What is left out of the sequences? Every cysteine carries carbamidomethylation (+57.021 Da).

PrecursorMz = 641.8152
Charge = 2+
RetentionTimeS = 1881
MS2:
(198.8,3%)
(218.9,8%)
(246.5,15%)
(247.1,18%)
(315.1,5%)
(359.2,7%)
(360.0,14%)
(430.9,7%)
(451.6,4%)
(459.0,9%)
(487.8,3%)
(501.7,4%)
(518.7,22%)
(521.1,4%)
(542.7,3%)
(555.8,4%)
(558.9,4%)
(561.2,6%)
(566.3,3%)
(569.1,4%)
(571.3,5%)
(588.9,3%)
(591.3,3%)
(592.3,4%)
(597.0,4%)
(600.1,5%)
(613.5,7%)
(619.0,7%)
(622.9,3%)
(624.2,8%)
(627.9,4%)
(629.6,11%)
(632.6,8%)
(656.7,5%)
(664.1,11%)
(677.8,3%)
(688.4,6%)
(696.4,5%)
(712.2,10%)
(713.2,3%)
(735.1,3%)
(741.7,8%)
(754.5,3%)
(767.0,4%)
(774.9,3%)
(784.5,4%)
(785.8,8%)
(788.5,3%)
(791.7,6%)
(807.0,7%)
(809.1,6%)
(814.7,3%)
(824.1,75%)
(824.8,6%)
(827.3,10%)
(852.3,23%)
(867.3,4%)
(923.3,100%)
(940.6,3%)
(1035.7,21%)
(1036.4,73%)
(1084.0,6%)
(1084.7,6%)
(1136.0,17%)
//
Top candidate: VFIVCDDGMVK (99%)
Mods: only the fixed ones
Elemental formula: C56H91N13O17S2
Monoisotopic mass: 1281.6097 Da
Mass error: +4.8 ppm
Matched intensity: 56%
Bonds covered: 5 of 10
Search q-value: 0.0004
Protein: Aldehyde-alcohol dehydrogenase (C8U37_1337, A0A2T5I843)
Residues: 489-499
Assigned peaks: {"218.9": "a2", "247.1": "b2", "360.0": "b3", "459.0": "b4", "518.7": "y9²⁺", "619.0": "b5", "632.6": "precursor-H2O²⁺", "664.1": "y6", "807.0": "y7-NH3", "824.1": "y7", "923.3": "y8", "1036.4": "y9", "1136.0": "b10"}

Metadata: This sample is of Trichococcus patagoniensis origin. Digest: trypsin. The spectra come from LTQ Orbitrap, and fragmentation was by CID. Fragment m/z values are accurate only to about 0.5.